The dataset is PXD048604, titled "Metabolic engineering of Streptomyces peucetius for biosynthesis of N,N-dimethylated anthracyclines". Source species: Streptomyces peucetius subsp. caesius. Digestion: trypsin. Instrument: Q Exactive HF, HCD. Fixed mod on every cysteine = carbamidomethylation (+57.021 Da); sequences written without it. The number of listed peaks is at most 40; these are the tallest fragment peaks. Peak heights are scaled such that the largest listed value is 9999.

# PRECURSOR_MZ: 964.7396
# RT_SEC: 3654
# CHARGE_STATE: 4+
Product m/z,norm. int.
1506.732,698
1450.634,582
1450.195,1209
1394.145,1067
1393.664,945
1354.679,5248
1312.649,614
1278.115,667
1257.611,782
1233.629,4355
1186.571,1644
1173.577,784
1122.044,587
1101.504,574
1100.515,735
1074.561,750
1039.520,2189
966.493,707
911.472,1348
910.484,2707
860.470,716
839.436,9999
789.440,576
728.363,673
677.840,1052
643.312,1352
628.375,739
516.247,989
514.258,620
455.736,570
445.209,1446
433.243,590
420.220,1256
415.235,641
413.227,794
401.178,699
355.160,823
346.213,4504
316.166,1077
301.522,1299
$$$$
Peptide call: VFVVSGGQALIDDTPDGRTELVMTPAFEAPVTETHR (good, 90%)
PTMs: none; Molecular formula: C169H267N45O56S; Theoretical neutral mass: 3854.9149 Da; Error: +3.7 ppm; Backbone bonds with an ion: 11 of 35; Observed mass: 3854.929 Da; Order not shown by the fragments: V1-V3, V4-D13, T14-M23, P30-V31, T32-E33, T34-R36
Peak annotations: int PAF (316.166); b3+ (346.213); y3+ (413.227); y7++ (420.220); int FVVS (433.243); int PAFE (445.209); y8++ (455.736); int PAFEA (516.247); y5+ (643.312); y12++ (677.840); y13++ (728.363); y7+ (839.436); y8+ (910.484); y9+ (1039.520); y10+ (1186.571); y11+ (1257.611); y23++ (1278.115); y12+ (1354.679)